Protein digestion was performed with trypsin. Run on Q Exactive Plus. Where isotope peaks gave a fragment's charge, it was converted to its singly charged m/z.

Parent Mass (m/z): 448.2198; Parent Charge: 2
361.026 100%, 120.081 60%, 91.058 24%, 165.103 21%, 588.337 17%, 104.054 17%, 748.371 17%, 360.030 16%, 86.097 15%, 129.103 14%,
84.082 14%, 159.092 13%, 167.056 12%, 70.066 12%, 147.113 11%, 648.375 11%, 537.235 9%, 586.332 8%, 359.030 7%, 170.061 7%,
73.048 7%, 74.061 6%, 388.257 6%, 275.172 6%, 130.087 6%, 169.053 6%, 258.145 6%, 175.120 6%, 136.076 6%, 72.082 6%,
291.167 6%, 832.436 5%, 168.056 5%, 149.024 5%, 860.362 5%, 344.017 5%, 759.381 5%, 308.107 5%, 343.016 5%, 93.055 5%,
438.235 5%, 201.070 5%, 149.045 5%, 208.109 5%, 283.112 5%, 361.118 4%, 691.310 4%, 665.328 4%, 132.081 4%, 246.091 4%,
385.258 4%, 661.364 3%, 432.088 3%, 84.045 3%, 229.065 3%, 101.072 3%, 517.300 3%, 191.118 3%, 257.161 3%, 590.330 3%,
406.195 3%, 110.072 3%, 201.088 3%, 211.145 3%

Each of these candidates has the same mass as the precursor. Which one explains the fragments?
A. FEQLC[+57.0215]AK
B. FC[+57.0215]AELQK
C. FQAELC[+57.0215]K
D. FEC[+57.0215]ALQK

Selected: B, FC[+57.0215]AELQK. Matches (b and y ions) = 2 for A, 7 for B, 2 for C and 4 for D.

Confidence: 0.99
Ions assigned:
imm(E-H2O): 84.045
imm(K-NH3): 84.082
imm(L/I): 86.097
imm(Q): 101.072
imm(F): 120.081
y1-H2O: 129.103
y1-NH3: 130.087
y1: 147.113
y2-H2O: 257.161
y2-NH3: 258.145
y2: 275.172
b2: 308.107
internal-C[+57.0215]AE: 361.118
y3: 388.257
y4: 517.300
y5: 588.337
y6: 748.371